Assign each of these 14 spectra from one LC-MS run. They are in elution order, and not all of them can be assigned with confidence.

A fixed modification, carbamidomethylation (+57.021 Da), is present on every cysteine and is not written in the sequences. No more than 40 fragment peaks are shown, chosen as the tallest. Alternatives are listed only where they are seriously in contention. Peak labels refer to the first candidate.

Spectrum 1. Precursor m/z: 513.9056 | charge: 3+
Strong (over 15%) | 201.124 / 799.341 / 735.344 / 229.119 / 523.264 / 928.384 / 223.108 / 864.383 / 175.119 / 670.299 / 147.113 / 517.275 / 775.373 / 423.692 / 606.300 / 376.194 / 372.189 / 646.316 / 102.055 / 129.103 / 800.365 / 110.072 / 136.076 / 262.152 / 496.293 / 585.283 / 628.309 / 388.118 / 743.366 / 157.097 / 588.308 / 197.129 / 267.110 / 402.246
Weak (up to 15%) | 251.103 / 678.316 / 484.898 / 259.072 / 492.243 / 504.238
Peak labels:
  102.055 immonium E
  110.072 immonium H
  157.097 a2
  175.119 y1
  262.152 y2
  484.898 y13^3
  492.243 y4
  585.283 y10^2
  678.316 y12^2
Likeliest peptide: SPGEPHSENIETSR 90%
Modified residues: none
Intensity explained: 15%
Stretches of unproven order: G3-E4, P5-I10, E11-T12

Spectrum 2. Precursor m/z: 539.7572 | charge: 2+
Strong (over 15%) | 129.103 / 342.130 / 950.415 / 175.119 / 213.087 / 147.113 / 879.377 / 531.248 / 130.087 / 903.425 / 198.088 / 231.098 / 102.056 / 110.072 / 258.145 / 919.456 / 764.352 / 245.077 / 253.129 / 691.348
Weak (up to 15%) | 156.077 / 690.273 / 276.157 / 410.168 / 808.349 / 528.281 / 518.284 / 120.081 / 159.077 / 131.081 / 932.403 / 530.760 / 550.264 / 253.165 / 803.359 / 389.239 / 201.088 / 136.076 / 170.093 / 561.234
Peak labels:
  102.056 immonium E
  129.103 y1-H2O
  130.087 y1-NH3
  147.113 y1
  258.145 y2-H2O
  276.157 y2
  389.239 y3
  518.284 y4
  531.248 precursor-NH3^2
  561.234 b5
  690.273 b6
  764.352 y6
  803.359 b7
  879.377 y7
  932.403 b8
  950.415 y8
Likeliest peptide: KADMDELEK 99%
Modified residues: none
Intensity explained: 47%
Stretches of unproven order: M4-D5

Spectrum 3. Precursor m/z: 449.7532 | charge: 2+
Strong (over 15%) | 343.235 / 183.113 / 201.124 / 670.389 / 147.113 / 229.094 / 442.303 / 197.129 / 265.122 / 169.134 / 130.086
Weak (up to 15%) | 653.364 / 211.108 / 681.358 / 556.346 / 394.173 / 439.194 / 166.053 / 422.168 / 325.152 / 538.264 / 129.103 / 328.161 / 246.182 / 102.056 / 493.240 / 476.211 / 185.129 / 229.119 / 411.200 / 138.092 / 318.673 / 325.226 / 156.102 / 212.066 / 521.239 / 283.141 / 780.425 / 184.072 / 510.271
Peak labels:
  102.056 a1
  129.103 y1-H2O
  130.086 y1-NH3
  147.113 y1
  169.134 int. VP-CO
  197.129 int. VP
  201.124 a2
  211.108 b2-H2O
  229.094 int. NN
  229.119 b2
  246.182 y2
  325.152 b3-H2O
  325.226 y3-H2O
  328.161 int. VNN
  343.235 y3
  439.194 b4-H2O
  442.303 y4
  538.264 b5-H2O
  556.346 y5
  653.364 y6-NH3
  670.389 y6
Likeliest peptide: EVNNVPVK 99%
Modified residues: none
Intensity explained: 69%
Stretches of unproven order: E1-V2

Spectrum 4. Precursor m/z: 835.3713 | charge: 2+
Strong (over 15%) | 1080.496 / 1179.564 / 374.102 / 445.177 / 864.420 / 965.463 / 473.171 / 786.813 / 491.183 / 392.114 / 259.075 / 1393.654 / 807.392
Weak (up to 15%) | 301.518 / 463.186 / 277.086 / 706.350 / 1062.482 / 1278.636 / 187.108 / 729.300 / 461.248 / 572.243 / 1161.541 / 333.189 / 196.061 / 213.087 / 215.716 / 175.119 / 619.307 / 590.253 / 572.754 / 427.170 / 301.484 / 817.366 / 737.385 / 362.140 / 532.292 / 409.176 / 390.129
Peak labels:
  175.119 y1
  213.087 b2-CH4SO
  259.075 b2-H2O
  277.086 b2
  333.189 y3
  362.140 int. M(ox)DV
  374.102 b3-H2O
  392.114 b3
  461.248 y5
  463.186 a4
  473.171 b4-H2O
  491.183 b4
  532.292 y6
  572.243 b5-H2O
  590.253 b5
  706.350 y8
  807.392 y9
  864.420 y10
  965.463 y11
  1062.482 y12-H2O
  1080.496 y12
  1161.541 y13-H2O
  1179.564 y13
  1278.636 y14
  1393.654 y15
Likeliest peptide: EM(ox)DVVDTGTSSAGASAR 99%
Modified residues: oxidation on M2
Intensity explained: 78%
Stretches of unproven order: E1-M2, G13-A14, S15-A16

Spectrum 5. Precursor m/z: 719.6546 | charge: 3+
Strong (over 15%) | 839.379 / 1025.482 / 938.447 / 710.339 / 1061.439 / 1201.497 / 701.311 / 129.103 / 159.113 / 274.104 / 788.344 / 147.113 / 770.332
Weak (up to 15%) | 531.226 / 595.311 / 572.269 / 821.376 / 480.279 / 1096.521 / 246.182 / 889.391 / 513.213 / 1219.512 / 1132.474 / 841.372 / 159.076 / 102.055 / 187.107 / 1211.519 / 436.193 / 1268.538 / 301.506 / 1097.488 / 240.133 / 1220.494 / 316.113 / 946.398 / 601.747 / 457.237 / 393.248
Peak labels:
  102.055 immonium E
  129.103 y1-H2O
  147.113 y1
  159.076 int. TG
  159.113 int. SV-CO
  187.107 int. SV
  240.133 b2-NH3
  246.182 y2
  274.104 int. TGD
  316.113 int. EAD
  393.248 y3
  436.193 b8-H2O^2
  457.237 b4
  480.279 y4
  531.226 b10^2
  572.269 b5
  595.311 y5
  601.747 b12-NH3^2
  701.311 b6
  710.339 y6
  770.332 b7-H2O
  788.344 b7
  821.376 y7-H2O
  839.379 y7
  889.391 b8
  938.447 y8
  946.398 b9
  1025.482 y9
  1061.439 b10
  1096.521 y10
  1132.474 b11
  1201.497 b12-H2O
  1219.512 b12
Likeliest peptide: KQEADESTGDASVEDDSFVK 99%
Modified residues: none
Intensity explained: 92%
Stretches of unproven order: K1-A4

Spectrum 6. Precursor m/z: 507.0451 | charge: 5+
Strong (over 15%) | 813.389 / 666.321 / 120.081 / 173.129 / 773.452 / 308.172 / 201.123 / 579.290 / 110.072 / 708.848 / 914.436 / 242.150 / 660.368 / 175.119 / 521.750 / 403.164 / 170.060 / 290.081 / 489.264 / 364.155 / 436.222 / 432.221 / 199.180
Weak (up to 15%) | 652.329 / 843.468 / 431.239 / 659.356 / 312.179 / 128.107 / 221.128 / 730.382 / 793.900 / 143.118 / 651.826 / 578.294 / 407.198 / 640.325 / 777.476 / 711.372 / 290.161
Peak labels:
  110.072 immonium H
  120.081 immonium F
  175.119 y1
  290.081 b2
  312.179 y2
  403.164 b3
  521.750 y8^2
  578.294 y9^2
  651.826 y10^2
  652.329 y10^2+i
  708.848 y11^2
  793.900 y13^2
Likeliest peptide: CEIAQGTANGINFLHDNNHIHR 90%
Modified residues: only the fixed ones
Intensity explained: 28%
Stretches of unproven order: C1-E2, A4-N9, G10-I11, H15-I20
Apparently also in the isolation window: VTFSFEAGR (2+), giving b2 201.123, y4 432.221, y5 579.290, y6 666.321, y7 813.389, y8 914.436

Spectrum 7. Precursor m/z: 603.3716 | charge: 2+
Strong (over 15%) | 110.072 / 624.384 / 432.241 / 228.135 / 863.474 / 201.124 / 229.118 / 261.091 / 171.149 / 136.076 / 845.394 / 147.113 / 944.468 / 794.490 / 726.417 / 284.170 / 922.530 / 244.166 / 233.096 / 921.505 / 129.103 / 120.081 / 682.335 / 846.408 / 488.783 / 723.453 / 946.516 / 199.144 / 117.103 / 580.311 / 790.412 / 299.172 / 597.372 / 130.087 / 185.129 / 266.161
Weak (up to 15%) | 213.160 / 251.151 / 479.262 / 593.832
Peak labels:
  185.129 b2
  624.384 y6
  723.453 y7
  794.490 y8
Likeliest peptide: LAVQAVPPAALR 90%
Modified residues: none
Intensity explained: 14%
Stretches of unproven order: L1-A2, V3-Q4, P7-R12

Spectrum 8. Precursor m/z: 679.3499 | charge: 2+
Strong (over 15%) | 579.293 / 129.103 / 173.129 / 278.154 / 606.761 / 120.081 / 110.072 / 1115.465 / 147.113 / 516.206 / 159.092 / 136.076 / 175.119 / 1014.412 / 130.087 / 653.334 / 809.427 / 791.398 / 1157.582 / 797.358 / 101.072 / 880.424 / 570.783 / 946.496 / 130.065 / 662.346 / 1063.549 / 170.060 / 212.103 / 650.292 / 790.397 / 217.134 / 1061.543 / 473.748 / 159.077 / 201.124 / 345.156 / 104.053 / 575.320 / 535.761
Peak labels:
  104.053 immonium M
  110.072 immonium H
  120.081 immonium F
  129.103 y1-H2O
  130.087 y1-NH3
  147.113 y1
  173.129 a2
  201.124 b2
  212.103 int. PN
  278.154 y2
  473.748 y8^2
  570.783 y10-NH3^2
  579.293 y10^2
  662.346 y6
  809.427 y7
  946.496 y8
  1157.582 y10
Likeliest peptide: SLPNHFVLGDMK 99%
Modified residues: none
Intensity explained: 50%
Stretches of unproven order: S1-L2, P3-N4, V7-D10
Apparently also in the isolation window: FPTGCFSICDR (2+), giving y1 175.119, y5 650.292, y6 797.358, y8 1014.412, y9 1115.465

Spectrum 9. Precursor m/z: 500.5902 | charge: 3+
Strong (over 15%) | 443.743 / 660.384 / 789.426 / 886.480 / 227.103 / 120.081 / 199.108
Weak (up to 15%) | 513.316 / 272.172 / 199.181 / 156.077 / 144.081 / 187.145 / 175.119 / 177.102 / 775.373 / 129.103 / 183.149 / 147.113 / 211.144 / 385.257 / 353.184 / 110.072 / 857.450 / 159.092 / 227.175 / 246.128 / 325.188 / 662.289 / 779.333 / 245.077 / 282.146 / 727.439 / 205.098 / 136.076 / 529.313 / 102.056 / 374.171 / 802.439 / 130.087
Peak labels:
  102.056 immonium E
  129.103 y1-H2O
  130.087 y1-NH3
  147.113 y1
  159.092 immonium W
  199.181 a2
  227.175 b2
  779.333 y6
Likeliest peptide: ILPPNSVWMEDAK 90%
Modified residues: none
Intensity explained: 9%
Stretches of unproven order: P3-V7, W8-A12

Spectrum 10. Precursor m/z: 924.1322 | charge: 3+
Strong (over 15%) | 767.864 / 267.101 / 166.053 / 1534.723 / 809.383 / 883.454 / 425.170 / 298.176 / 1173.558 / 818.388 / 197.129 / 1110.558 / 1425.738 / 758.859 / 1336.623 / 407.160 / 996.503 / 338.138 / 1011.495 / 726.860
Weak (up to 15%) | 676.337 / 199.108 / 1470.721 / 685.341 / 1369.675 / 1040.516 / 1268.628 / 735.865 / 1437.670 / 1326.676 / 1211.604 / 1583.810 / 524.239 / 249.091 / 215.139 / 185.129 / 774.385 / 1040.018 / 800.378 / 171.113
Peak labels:
  883.454 y17^2
  996.503 y19^2
  1040.018 y20^2
  1040.516 y20^2+i
  1268.628 y12-H2O
Likeliest peptide: GSSYLIASPEPGPVEYLGQHAQGSAVR 60%; or none of these 40%

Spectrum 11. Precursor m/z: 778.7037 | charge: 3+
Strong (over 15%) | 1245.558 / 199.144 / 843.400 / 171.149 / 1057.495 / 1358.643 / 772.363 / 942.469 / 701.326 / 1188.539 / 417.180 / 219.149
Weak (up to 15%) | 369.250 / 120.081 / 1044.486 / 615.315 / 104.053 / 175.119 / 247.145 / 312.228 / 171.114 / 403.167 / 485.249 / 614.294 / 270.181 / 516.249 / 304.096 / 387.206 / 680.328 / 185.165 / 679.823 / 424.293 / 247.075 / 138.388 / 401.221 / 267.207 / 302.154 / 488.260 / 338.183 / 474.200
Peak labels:
  104.053 immonium M
  120.081 immonium F
  175.119 y1
  219.149 a2
  247.145 b2
  1044.486 y18^2
Likeliest peptide: FVLEDGAHHMVDSNEFAFIR 60%; or none of these 40%
Apparently also in the isolation window: VVIGMDVAASEFYR (2+), giving b2 199.144, b3 312.228, y2 338.183, b4 369.250, y3 485.249, y4 614.294, b6 615.315, y5 701.326, y6 772.363, y7 843.400, y8 942.469, y9 1057.495, y10 1188.539, y11 1245.558, y12 1358.643

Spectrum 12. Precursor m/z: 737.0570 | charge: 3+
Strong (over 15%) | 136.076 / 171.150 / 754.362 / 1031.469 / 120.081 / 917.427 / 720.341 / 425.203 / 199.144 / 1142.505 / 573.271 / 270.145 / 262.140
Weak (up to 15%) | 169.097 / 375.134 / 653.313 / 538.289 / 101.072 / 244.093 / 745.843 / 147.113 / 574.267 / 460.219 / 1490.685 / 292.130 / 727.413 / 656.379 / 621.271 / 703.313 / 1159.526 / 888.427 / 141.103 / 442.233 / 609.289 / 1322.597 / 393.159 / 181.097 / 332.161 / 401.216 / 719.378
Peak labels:
  120.081 immonium F
  141.103 a2
  169.097 b2
  401.216 y3
  656.379 y6
  727.413 y7
Likeliest peptide: APAAFVAALGPETGGTAAAALPER 60%; or none of these 40%
Apparently also in the isolation window: VVENMFPAYQNYTDLYDK (3+), giving y1 147.113, b2 199.144, y2 262.140, y3 425.203, b4 442.233, y4 538.289, b5 573.271, y5 653.313, b6 720.341, y6 754.362, b8 888.427, y7 917.427, y8 1031.469, y9 1159.526, y10 1322.597, y12 1490.685

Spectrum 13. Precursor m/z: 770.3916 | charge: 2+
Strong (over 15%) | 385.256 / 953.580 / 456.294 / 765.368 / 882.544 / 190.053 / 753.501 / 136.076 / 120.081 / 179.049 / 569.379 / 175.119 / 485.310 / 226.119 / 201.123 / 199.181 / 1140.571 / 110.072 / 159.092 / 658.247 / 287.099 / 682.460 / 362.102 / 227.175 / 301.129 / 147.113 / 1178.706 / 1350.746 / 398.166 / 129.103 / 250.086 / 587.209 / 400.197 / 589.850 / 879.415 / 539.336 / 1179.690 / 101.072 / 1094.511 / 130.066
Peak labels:
  101.072 immonium Q
  175.119 y1
  190.053 b1
  199.181 int. LL-CO
  226.119 int. PQ
  227.175 int. LL
  362.102 b3
  385.256 y3
  398.166 int. DGPQ
  456.294 y4
  569.379 y5
  587.209 b5
  589.850 y11^2
  658.247 b6
  682.460 y6
  753.501 y7
  882.544 y8
  953.580 y9
  1350.746 y13
Likeliest peptide: (ac)-M(ox)DGPQAEALLAPLR 90%
Modified residues: acetylation on the N-terminus and oxidation on M1
Intensity explained: 55%
Stretches of unproven order: D2-G3, P4-Q5, P12-L13

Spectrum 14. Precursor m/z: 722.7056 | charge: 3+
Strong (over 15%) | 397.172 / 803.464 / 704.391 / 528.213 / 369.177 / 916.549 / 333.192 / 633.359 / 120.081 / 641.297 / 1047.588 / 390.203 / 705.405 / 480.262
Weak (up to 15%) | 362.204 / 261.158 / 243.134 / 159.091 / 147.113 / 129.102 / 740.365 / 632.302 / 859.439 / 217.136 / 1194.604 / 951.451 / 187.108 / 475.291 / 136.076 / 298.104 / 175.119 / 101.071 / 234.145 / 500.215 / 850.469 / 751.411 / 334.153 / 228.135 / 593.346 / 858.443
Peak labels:
  101.071 immonium Q
  120.081 immonium F
  129.102 y1-H2O
  147.113 y1
  234.145 y2
  632.302 b7
  751.411 y7
  850.469 y8
  859.439 b9
  1194.604 y12
Likeliest peptide: FADGAAVVQLGDTAVM(ox)VTAVSK 90%
Modified residues: oxidation on M16
Intensity explained: 11%
Stretches of unproven order: F1-V7, V8-Q9, G11-A14, M16-V20

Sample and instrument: The sample: organism: Gallus gallus; fraction: high-pH fraction 7. The protease here was trypsin. Fragmentation: HCD; instrument: Q Exactive.